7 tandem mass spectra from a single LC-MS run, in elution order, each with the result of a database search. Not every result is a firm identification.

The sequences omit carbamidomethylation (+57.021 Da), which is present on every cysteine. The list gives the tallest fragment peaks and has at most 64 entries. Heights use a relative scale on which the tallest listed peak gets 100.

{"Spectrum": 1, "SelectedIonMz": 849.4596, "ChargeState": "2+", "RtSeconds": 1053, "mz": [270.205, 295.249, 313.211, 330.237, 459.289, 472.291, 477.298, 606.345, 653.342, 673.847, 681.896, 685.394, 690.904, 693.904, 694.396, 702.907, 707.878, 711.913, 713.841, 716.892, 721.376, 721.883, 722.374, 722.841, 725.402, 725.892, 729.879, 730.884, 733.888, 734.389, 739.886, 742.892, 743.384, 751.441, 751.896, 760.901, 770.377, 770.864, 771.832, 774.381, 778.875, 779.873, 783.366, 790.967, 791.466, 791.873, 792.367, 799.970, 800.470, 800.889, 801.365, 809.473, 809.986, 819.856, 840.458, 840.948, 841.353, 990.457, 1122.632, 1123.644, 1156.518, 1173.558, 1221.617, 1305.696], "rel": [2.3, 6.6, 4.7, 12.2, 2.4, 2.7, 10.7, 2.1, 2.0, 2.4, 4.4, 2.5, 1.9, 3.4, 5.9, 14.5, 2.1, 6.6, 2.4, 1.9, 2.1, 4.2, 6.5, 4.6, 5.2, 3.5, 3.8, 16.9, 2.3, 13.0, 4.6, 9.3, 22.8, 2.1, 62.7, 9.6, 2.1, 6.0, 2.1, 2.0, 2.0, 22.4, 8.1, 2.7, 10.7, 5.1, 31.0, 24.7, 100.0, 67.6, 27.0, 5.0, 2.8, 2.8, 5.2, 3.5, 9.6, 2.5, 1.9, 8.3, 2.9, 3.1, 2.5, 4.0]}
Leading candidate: R[Label:13C(6)]K[Label:2H(4)]PSNAS[Phospho]EK[Label:2H(4)]EPTQK[Label:2H(4)]
Est. probability: 0.55
Also possible: R[Label:13C(6)]K[Label:2H(4)]PS[Phospho]NASEK[Label:2H(4)]EPTQK[Label:2H(4)] (0.20)
The site of the modification is ambiguous.
Precursor neutral mass: 1696.905 Da
Peak assignments under the best match: {"prec-H3PO4++": 800.470, "y4": 477.298, "b10-H3PO4": 1123.644, "b2": 295.249, "b13-H3PO4++": 725.402, "prec-H2O++": 840.458, "y12-H3PO4": 1305.696, "prec-NH3++": 840.948, "b10": 1221.617, "y4-H2O": 459.289, "y5": 606.345, "y12-H3PO4++": 653.342}

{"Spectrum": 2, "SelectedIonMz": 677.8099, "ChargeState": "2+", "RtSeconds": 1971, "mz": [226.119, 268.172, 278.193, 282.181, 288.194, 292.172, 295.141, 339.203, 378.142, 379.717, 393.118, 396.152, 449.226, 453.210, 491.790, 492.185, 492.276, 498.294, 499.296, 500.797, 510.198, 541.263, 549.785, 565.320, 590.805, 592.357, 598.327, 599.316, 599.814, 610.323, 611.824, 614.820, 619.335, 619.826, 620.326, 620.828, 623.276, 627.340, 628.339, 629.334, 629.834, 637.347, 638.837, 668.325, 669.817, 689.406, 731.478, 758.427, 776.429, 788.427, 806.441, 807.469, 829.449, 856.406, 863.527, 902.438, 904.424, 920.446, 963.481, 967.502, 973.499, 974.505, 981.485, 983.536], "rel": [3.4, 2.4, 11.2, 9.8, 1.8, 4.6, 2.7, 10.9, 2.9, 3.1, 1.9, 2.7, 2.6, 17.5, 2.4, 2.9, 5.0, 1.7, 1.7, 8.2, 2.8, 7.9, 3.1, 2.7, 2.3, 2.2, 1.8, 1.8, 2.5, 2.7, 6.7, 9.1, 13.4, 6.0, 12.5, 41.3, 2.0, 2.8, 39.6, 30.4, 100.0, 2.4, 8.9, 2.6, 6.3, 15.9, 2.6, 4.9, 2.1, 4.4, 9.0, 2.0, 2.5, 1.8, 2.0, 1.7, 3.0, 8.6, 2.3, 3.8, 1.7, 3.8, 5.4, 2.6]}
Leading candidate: ASDPQS[Phospho]PPQVSR[Label:13C(6)]
Est. probability: 0.90
Formula: C46[13C]6H86N17O23P
Precursor neutral mass: 1353.605 Da
Peak assignments: {"y6": 689.406, "y9++": 541.263, "y9-H3PO4++": 492.276, "y7-H3PO4": 758.427, "y7-H3PO4++": 379.717, "y10-H3PO4++": 549.785, "y9-H3PO4": 983.536, "y2": 268.172, "y5": 592.357, "y7": 856.406}

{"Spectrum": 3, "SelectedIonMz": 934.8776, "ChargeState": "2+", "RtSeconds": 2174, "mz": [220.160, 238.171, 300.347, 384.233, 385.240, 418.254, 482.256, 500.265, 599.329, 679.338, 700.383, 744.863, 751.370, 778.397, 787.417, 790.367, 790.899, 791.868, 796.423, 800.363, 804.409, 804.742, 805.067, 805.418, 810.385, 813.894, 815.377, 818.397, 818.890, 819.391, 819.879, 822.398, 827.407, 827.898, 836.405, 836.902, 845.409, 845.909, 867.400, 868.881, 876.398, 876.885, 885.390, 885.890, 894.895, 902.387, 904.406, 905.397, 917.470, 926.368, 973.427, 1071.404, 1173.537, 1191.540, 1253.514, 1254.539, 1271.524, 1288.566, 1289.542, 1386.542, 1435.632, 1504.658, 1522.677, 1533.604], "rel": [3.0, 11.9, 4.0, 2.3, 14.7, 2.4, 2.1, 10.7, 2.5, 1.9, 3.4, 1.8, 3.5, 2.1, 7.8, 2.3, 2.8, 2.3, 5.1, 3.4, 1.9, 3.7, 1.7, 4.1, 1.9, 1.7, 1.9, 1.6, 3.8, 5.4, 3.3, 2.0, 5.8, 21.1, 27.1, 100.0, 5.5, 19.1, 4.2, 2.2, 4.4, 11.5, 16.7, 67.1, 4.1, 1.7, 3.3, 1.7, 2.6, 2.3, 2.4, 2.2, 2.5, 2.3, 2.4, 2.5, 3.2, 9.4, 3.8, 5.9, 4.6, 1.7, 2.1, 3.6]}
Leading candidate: GNGS[Phospho]GGSR[Label:13C(6)]ENS[Phospho]TVDFSK[Label:2H(4)]
Est. probability: 0.50
Also possible: GNGS[Phospho]GGS[Phospho]R[Label:13C(6)]ENSTVDFSK[Label:2H(4)] (0.25); GNGSGGS[Phospho]R[Label:13C(6)]ENS[Phospho]TVDFSK[Label:2H(4)] (0.20)
The site of the modification is ambiguous.
Precursor neutral mass: 1867.741 Da
Peak assignments under the best match: {"prec-H3PO4++": 885.890, "y3": 385.240, "y2": 238.171, "y4": 500.265, "b14-H3PO4": 1386.542, "b15-H3PO4": 1533.604, "y15-H3PO4++": 800.363, "y6": 700.383, "b10-H3PO4": 904.406, "b13-H3PO4": 1271.524, "y2-H2O": 220.160, "prec-NH3++": 926.368, "b11-H3PO4": 1071.404, "y4-H2O": 482.256}

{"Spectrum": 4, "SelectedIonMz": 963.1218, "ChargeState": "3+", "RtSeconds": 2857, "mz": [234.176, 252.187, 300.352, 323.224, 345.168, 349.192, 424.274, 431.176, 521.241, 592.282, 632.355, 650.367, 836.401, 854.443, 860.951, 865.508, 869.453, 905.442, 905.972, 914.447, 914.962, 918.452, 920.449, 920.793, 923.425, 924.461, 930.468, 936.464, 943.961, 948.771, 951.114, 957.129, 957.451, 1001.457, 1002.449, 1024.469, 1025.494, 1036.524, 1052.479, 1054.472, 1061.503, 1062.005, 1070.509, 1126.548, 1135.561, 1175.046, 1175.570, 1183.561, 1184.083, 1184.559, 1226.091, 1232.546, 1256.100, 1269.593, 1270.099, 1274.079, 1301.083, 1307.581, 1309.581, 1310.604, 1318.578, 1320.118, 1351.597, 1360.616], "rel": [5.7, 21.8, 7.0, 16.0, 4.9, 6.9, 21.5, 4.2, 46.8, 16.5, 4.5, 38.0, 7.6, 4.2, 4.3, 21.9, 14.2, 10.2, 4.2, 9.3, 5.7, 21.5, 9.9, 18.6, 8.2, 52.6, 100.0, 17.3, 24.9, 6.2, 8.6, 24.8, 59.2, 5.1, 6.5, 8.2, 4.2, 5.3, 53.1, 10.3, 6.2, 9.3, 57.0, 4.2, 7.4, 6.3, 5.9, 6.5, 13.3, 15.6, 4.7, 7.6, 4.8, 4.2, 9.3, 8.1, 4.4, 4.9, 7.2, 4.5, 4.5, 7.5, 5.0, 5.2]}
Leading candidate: R[Label:13C(6)]GEGDAPFSEPGTTSTQR[Label:13C(6)]PSS[Phospho]PETATK[Label:2H(4)]
Est. probability: 0.90
Also possible: R[Label:13C(6)]GEGDAPFSEPGTTSTQR[Label:13C(6)]PS[Phospho]SPETATK[Label:2H(4)] (0.05)
The site of the modification is ambiguous.
Formula: C103[13C]12H180[2H]4N35O49P
Precursor neutral mass: 2886.344 Da
Peak assignments under the best match: {"prec-H3PO4+++": 930.468, "prec-NH3+++": 957.451, "b21-H3PO4++": 1070.509, "b10": 1052.479, "b5": 521.241, "y6": 650.367, "b18++": 943.961, "prec-H2O+++": 957.129, "y2": 252.187, "y4": 424.274, "y17++": 918.452, "b6": 592.282, "y3": 323.224, "y17-H3PO4++": 869.453, "y24++": 1270.099, "b9": 923.425, "b24-H2O++": 1274.079, "b8": 836.401, "b23++": 1232.546, "b26-H3PO4++": 1320.118, "b25-H2O++": 1309.581, "b3": 349.192, "b23-H3PO4++": 1183.561, "y22-H2O++": 1175.046, "y2-H2O": 234.176, "b26-NH3++": 1360.616, "y9": 1001.457, "b7++": 345.168, "b13": 1307.581, "b25++": 1318.578, "y6-H2O": 632.355, "b25-H3PO4++": 1269.593}

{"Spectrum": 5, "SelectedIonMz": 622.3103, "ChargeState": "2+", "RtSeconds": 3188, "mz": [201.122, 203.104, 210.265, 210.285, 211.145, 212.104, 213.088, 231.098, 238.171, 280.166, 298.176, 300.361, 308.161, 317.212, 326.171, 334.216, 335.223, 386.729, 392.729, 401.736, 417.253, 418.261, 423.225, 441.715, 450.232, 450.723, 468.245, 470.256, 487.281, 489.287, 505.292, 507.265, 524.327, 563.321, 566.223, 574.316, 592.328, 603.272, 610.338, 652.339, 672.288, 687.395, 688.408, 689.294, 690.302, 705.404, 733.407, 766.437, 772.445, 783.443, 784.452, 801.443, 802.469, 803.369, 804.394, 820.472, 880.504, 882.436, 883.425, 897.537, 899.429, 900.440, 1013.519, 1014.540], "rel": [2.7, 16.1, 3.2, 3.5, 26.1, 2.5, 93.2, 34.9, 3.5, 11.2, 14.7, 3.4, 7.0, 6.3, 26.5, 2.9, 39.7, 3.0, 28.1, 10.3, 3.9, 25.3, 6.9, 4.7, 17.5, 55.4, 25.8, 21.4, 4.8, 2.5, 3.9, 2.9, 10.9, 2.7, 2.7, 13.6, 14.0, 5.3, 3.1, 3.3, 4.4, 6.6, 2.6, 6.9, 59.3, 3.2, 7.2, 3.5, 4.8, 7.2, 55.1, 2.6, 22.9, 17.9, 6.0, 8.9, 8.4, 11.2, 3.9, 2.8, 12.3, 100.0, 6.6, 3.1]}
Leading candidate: ETLPISST[Phospho]PSK[Label:2H(4)]
Est. probability: 0.90
Also possible: ETLPISS[Phospho]TPSK[Label:2H(4)] (0.10)
The site of the modification is ambiguous.
Formula: C50H83[2H]4N12O22P
Precursor neutral mass: 1242.606 Da
Peak assignments under the best match: {"y8": 900.440, "b2-H2O": 213.088, "y6": 690.302, "y8++": 450.723, "y3": 335.223, "b2": 231.098, "b3-H2O": 326.171, "int. LP": 211.145, "y4-H3PO4": 418.261, "y8-H3PO4": 802.469, "a2": 203.104, "int. PIS": 298.176, "y6-H3PO4": 592.328, "y8-H2O": 882.436, "int. PIS-H2O": 280.166, "y8-H3PO4++": 401.736, "b4-H2O": 423.225, "y9": 1013.519, "y3-H2O": 317.212, "y5": 603.272, "y8-H2O++": 441.715, "y6-H2O": 672.288, "y5-H3PO4": 505.292, "y2": 238.171, "y7-H3PO4": 705.404, "y9++": 507.265, "int. IS": 201.122, "int. PISST[Phospho]": 566.223}

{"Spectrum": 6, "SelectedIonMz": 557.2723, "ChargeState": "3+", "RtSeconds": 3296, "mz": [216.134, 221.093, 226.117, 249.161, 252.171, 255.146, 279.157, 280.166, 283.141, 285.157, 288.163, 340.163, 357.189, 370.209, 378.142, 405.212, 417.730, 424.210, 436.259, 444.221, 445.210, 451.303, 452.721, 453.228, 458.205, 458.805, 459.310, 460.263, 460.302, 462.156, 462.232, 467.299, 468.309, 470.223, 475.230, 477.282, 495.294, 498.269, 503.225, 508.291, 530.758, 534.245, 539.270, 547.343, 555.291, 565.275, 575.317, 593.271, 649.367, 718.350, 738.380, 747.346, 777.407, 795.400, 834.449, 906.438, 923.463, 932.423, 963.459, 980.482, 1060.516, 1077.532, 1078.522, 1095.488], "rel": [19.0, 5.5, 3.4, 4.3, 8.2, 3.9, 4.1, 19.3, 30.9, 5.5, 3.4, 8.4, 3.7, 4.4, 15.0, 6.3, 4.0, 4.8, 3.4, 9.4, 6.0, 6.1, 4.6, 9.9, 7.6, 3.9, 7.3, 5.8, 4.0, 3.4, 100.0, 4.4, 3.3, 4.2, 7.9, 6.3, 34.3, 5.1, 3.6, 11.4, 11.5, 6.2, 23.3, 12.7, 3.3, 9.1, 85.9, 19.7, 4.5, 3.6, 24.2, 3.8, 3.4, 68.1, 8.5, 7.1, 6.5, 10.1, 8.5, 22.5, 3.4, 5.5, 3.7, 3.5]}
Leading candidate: SKS[Phospho]PIPGQGYLGTER
Est. probability: 0.98
Formula: C69H113N20O26P
Precursor neutral mass: 1668.795 Da
Peak assignments: {"y4": 462.232, "y5": 575.317, "y7": 795.400, "b5-H3PO4": 495.294, "int. PGQ": 283.141, "y6": 738.380, "y10++": 539.270, "y9": 980.482, "b5": 593.271, "b2": 216.134, "int. S[Phospho]PI": 378.142, "y10-NH3++": 530.758, "b9": 932.423, "y8-H2O++": 453.228, "y4-H2O": 444.221, "a5": 565.275, "y9-NH3": 963.459, "b9-H3PO4": 834.449, "int. PGQG": 340.163, "b9-NH3++": 458.205, "y8-NH3": 906.438, "y8": 923.463, "y3": 405.212, "y4-NH3": 445.210, "y10": 1077.532, "b3-H3PO4": 285.157, "int. GY": 221.093, "b7-H3PO4": 649.367, "y5-H2O++": 279.157, "b9-H3PO4++": 417.730, "b7": 747.346, "int. PGQGY": 503.225, "b10": 1095.488, "y5++": 288.163, "y10-NH3": 1060.516}

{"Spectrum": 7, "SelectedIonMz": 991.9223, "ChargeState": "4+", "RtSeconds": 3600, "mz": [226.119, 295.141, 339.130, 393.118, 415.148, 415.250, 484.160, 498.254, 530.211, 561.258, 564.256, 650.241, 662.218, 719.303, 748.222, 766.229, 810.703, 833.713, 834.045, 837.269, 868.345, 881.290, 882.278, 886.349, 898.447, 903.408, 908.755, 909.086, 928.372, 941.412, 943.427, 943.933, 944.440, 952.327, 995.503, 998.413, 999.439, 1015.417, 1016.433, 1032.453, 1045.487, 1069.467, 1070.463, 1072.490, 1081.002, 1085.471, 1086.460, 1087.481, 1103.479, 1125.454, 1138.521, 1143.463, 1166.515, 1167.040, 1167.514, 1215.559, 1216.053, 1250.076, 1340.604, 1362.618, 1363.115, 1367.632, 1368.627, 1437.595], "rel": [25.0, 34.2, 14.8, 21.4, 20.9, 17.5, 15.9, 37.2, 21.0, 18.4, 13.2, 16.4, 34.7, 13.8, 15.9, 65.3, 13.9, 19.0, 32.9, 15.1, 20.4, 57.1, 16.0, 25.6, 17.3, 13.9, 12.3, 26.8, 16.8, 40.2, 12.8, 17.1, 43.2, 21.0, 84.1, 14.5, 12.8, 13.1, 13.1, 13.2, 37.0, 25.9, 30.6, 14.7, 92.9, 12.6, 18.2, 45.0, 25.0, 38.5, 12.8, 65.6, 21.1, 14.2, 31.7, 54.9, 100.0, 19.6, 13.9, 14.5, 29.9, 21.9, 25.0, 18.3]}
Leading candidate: WAPHS[Phospho]PTASQPQS[Phospho]PGDPTSLEEHGGEEPPEEQPHR[Label:13C(6)]
Est. probability: 0.85
Formula: C156[13C]6H238N48O65P2
Precursor neutral mass: 3963.660 Da
Peak assignments: {"y22++ isotope": 1216.053, "y19++": 1081.002, "y8": 995.503, "b10": 1143.463, "y22++": 1215.559, "y25+++": 941.412, "b10-H2O": 1125.454, "y8++": 498.254, "b10-H3PO4": 1045.487, "int. PQS[Phospho]PGD": 662.218, "y29+++": 1070.463, "y25-H3PO4++ isotope": 1363.115, "y12 isotope": 1368.627, "int. QP": 226.119, "y12": 1367.632, "int. PQS[Phospho]": 393.118, "y23-H3PO4++": 1250.076, "b5-H3PO4": 561.258, "b13-H3PO4": 1437.595, "y3": 415.250, "y7": 898.447, "b8": 928.372, "y19-NH3++": 1072.490, "y25-H3PO4++": 1362.618, "y21++": 1167.040, "y22+++": 810.703, "b13-H3PO4++": 719.303, "b9": 1015.417, "y20++": 1138.521}

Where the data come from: The sample is from Homo sapiens. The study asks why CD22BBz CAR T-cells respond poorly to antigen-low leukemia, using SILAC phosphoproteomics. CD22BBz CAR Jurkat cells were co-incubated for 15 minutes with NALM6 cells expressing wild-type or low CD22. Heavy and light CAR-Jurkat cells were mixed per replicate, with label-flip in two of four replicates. The digestion used trypsin. Run on Q Exactive HF-X, fragmented with HCD.